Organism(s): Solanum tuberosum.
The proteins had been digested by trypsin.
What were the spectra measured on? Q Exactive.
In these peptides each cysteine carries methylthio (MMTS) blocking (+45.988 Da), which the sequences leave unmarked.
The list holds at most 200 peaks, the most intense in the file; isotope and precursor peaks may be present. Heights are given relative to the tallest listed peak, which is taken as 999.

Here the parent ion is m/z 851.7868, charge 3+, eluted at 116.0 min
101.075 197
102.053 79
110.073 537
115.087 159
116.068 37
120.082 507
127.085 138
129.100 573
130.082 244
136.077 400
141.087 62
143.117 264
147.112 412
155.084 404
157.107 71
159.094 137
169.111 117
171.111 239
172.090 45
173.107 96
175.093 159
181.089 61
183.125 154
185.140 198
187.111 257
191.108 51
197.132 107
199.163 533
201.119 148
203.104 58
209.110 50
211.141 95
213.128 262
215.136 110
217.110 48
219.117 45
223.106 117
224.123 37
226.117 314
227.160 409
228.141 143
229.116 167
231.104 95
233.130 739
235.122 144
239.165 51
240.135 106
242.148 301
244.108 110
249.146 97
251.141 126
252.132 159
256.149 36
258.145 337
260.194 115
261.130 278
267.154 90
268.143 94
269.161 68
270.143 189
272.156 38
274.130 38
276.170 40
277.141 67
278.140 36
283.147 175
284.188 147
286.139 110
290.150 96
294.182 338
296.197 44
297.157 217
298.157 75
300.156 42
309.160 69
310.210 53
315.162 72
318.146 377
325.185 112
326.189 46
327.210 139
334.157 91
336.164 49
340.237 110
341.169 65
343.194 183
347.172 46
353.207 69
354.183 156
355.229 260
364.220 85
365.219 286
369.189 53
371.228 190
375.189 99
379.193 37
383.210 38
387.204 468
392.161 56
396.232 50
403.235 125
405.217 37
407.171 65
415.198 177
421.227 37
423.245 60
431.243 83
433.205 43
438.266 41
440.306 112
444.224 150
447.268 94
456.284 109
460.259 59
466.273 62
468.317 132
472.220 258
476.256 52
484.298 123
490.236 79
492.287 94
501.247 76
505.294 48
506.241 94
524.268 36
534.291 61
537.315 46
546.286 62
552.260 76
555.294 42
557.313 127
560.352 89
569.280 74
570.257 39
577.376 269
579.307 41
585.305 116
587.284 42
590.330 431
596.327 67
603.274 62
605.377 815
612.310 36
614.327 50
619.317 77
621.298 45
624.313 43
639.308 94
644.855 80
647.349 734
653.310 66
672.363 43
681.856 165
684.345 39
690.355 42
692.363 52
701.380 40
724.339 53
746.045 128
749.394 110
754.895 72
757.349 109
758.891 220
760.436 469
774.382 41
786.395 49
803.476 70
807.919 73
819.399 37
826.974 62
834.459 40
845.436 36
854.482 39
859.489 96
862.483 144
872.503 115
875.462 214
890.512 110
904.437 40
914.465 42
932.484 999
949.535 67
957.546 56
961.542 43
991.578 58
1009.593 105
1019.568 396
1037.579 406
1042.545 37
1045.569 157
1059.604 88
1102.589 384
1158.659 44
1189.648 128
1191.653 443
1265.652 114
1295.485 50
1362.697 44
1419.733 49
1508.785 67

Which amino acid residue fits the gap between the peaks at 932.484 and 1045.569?
The gap amounts to 113.085; the matching residue is leucine or isoleucine (L/I) at residue mass 113.084.

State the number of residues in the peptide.
A total of 25 residues.

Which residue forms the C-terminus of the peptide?
Lysine [K].

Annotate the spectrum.
110.073,immonium H
120.082,immonium F
136.077,immonium Y
143.117,internal GI-CO
147.112,y1
171.111,internal GI
226.117,internal PQ
229.116,internal DL
242.148,b3
252.132,internal PGP
276.170,y2-H2O
286.139,internal PTS
294.182,y2
297.157,internal PQA
298.157,internal PQA isotope
318.146,internal GPY
336.164,internal HPT
347.172,internal QAF
365.219,y3
415.198,internal PGPY
433.205,internal PTSF
444.224,internal PQAF
468.317,b5
472.220,internal PGPYG
585.305,internal PGPYGI
587.284,internal PTSFPG
590.330,y5
596.327,b12++
603.274,internal PYGIGD
605.377,b6
644.855,b13++
647.349,y6
681.856,y13++
754.895,b15++
758.891,y15++
760.436,y7
803.476,b8
872.503,b9-H2O
875.462,y8
890.512,b9
914.465,y9-H2O
932.484,y9
1019.568,b10-H2O
1037.579,b10
1045.569,y10
1102.589,y11
1191.653,b12
1265.652,y12
1362.697,y13
1419.733,y14
1508.785,b15

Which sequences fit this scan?
AGILLHPTSFPGPYGIGDLGPQAFK, probability 99%

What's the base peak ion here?
The peak at m/z 932.484 is the ion y9, which here means the last 9 residues (GDLGPQAFK), charge 1+.